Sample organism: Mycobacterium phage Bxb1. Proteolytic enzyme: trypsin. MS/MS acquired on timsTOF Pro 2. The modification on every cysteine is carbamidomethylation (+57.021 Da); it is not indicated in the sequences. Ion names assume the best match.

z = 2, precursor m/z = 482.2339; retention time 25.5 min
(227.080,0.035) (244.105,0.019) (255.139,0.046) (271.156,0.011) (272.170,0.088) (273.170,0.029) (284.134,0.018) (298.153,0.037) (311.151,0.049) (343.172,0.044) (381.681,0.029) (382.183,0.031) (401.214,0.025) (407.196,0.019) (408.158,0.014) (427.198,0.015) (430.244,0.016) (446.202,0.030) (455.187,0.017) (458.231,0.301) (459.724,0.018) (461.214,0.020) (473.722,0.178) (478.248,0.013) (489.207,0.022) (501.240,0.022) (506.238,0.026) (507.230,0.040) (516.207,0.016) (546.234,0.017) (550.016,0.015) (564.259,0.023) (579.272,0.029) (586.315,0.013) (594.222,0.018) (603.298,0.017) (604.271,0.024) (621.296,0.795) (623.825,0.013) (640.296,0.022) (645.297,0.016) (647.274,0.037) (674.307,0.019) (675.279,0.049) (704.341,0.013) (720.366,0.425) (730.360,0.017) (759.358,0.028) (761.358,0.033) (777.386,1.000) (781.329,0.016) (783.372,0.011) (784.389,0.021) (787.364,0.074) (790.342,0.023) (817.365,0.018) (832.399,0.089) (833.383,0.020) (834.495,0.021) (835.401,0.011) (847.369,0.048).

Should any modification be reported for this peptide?
None to report.

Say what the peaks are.
272.170 y2; 401.214 y3; 458.231 y4; 621.296 y5; 311.151 y5^2; 720.366 y6; 777.386 y7; 244.105 b2; 343.172 b3; 506.238 b4; 604.271 y5-NH3; 473.722 prec-NH3^2

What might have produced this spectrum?
WGVYGEPR
Estimated probability: 99%